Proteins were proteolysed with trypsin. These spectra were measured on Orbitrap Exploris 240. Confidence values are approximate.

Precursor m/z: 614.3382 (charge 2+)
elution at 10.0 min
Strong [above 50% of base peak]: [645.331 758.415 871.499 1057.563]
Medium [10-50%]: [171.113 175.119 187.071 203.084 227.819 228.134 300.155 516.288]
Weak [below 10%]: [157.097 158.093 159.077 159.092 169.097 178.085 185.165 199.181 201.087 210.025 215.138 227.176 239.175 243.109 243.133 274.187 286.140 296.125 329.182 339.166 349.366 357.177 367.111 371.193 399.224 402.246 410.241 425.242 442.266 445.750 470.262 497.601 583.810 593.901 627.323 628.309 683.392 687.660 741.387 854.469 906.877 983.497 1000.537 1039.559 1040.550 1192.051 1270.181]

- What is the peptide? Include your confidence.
    AVGELIENQVR, probability 99%

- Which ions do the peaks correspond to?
  y1+ +R at 175.119 | y2+ +V at 274.187 | y3+ +Q at 402.246 | y4+ +N at 516.288 | y5+ +E at 645.331 | y6+ +I at 758.415 | y7+ +L at 871.499 | y8+ +E at 1000.537 | y9+ +G at 1057.563 | b2+ +AV at 171.113 | b3+ +G at 228.134 | b4+ +E at 357.177 | b5+ +L at 470.262 | y1-NH3+ at 158.093 | y5-H2O+ at 627.323 | y5-NH3+ at 628.309 | y6-NH3+ at 741.387 | y7-NH3+ at 854.469 | y9-H2O+ at 1039.559 | b4-H2O+ at 339.166 | a4+ at 329.182 | a5+ at 442.266 | int. VG at 157.097 | int. GE-CO at 159.077 | int. GE at 187.071 | int. LI-CO at 199.181 | int. EL-CO at 215.138 | int. LI at 227.176 | int. NQ at 243.109 | int. EL at 243.133 | int. VGE at 286.140 | int. GEL at 300.155 | int. VGEL at 399.224